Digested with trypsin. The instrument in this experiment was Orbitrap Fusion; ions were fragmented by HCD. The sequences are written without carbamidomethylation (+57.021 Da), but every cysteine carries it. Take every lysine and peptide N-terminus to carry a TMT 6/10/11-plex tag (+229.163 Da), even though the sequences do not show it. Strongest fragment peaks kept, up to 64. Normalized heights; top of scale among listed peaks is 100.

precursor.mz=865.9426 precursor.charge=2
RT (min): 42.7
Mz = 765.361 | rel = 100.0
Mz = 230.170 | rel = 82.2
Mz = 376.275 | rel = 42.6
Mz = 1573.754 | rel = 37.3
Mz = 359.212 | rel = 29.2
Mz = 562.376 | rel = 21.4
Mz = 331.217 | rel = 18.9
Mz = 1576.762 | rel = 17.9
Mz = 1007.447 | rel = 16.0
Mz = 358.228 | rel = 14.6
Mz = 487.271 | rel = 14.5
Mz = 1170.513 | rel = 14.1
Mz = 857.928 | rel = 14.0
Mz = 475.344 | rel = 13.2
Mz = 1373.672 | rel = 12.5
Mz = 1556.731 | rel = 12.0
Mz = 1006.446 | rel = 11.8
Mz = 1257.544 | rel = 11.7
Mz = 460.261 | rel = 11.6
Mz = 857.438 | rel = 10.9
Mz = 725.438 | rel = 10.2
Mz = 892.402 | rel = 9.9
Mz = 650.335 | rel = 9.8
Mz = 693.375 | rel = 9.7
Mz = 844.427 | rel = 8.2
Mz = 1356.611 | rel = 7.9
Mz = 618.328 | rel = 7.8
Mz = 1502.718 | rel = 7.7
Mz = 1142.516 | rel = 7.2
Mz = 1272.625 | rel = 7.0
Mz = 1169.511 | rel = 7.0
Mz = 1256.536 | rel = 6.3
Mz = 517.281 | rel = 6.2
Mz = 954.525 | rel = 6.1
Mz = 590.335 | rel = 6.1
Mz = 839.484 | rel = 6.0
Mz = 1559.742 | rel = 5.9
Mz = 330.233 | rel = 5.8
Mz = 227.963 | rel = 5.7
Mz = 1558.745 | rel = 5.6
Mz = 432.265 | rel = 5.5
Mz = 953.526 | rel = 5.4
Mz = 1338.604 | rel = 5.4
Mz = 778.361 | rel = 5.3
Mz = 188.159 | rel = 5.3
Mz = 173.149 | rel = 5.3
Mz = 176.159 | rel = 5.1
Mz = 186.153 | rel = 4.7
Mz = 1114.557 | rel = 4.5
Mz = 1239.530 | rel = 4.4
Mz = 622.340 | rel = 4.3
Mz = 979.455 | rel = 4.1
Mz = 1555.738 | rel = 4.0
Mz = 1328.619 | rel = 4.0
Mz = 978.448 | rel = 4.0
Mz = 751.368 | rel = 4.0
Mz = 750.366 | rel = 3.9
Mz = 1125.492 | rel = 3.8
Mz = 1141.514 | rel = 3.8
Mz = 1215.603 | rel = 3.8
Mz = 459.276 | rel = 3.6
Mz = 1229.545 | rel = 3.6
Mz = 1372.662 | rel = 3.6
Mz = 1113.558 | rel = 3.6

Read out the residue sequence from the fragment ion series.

With m/z 865.9426 and charge 2+, the precursor has a neutral mass of 1729.871 Da.

Start at 19.018 (water plus a proton) and follow the y series from the C-terminus:
y1 376.275: +357.257 = K(+229.16)
y2 475.344: +99.069 = V
y3 562.376: +87.032 = S
y4 725.438: +163.062 = Y
y5 839.484: +114.046 = N
y6 953.526: +114.042 = N
y7 1113.558: +160.032 = C(+57.02)
y ion 1372.662: +259.104 = a gap that may be C(+57.02) + V, or M + Q (this step gives no order)
Gap from the last y ion to MH+: 358.22 = E with the terminal +229.16

b series from the N-terminal end, starting value H+ (1.007):
b1 359.212: +358.205 = E with the terminal +229.16
b2 460.261: +101.049 = T
b3 517.281: +57.020 = G
b4 618.328: +101.047 = T
b5 778.361: +160.033 = C(+57.02)
b6 892.402: +114.041 = N
b7 1006.446: +114.044 = N
b8 1169.511: +163.065 = Y
b9 1256.536: +87.025 = S
The gap from the last b ion to the whole peptide (MH+, less water) is 456.33, which corresponds to a gap that may be K(+229.16) + V (this step gives no order)

The spectrum matches ETGTCNNYSVK, whose calculated mass is 1729.871 Da.

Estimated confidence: 99%
Peaks accounted for:
  230.17 whole tag
  331.22 a1
  359.21 b1
  376.28 y1
  432.27 a2
  460.26 b2
  475.34 y2
  517.28 b3
  562.38 y3
  590.34 a4
  618.33 b4
  725.44 y4
  750.37 a5
  778.36 b5
  839.48 y5
  892.40 b6
  953.53 y6
  954.53 y6 M+1
  978.45 a7
  979.46 a7 M+1
  1006.45 b7
  1113.56 y7
  1114.56 y7 M+1
  1141.51 a8
  1169.51 b8
  1256.54 b9
  1372.66 y10